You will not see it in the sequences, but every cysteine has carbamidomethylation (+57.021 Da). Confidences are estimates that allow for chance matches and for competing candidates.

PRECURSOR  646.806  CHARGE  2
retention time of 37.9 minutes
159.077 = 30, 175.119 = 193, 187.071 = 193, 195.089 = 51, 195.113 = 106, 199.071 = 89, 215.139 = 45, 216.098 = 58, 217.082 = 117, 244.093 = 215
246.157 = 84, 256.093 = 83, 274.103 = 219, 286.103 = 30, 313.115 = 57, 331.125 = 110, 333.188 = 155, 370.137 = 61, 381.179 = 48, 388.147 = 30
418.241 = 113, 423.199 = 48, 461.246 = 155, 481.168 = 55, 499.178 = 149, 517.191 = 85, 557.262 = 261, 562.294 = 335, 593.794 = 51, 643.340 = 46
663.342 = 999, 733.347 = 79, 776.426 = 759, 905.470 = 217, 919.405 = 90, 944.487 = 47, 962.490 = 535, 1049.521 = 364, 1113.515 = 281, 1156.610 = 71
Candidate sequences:
1. GGESGEITTQSAR: 99%
Mods: none | Elemental formula: C50H85N17O23 | Calculated mass: 1291.6004 Da | Bond coverage: 10 of 12 | Protein's organism: Ruegeria pomeroyi
Fragment assignments:
159.077 = 30 (int SA), 175.119 = 193 (y1), 187.071 = 193 (int GE), 195.089 = 51 (n/a), 195.113 = 106 (n/a), 199.071 = 89 (int ES-H2O), 215.139 = 45 (int IT), 216.098 = 58 (a3), 217.082 = 117 (int ES), 244.093 = 215 (b3)
246.157 = 84 (y2), 256.093 = 83 (int GES-H2O), 274.103 = 219 (int GES), 286.103 = 30 (n/a), 313.115 = 57 (b4-H2O), 331.125 = 110 (b4), 333.188 = 155 (y3), 370.137 = 61 (b5-H2O), 381.179 = 48 (n/a), 388.147 = 30 (b5)
418.241 = 113 (n/a), 423.199 = 48 (n/a), 461.246 = 155 (y4), 481.168 = 55 (n/a), 499.178 = 149 (b6-H2O), 517.191 = 85 (b6), 557.262 = 261 (n/a), 562.294 = 335 (y5), 593.794 = 51 (n/a), 643.340 = 46 (n/a)
663.342 = 999 (y6), 733.347 = 79 (n/a), 776.426 = 759 (y7), 905.470 = 217 (y8), 919.405 = 90 (n/a), 944.487 = 47 (y9-H2O), 962.490 = 535 (y9), 1049.521 = 364 (y10), 1113.515 = 281 (n/a), 1156.610 = 71 (n/a)

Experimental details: Organisms in this study: Alteromonas macleodii and Ruegeria pomeroyi DSS-3. Experimental condition: strain: DSS-3; material: cells; medium: acetate. Cleaved with trypsin. The spectra were recorded on Orbitrap Fusion.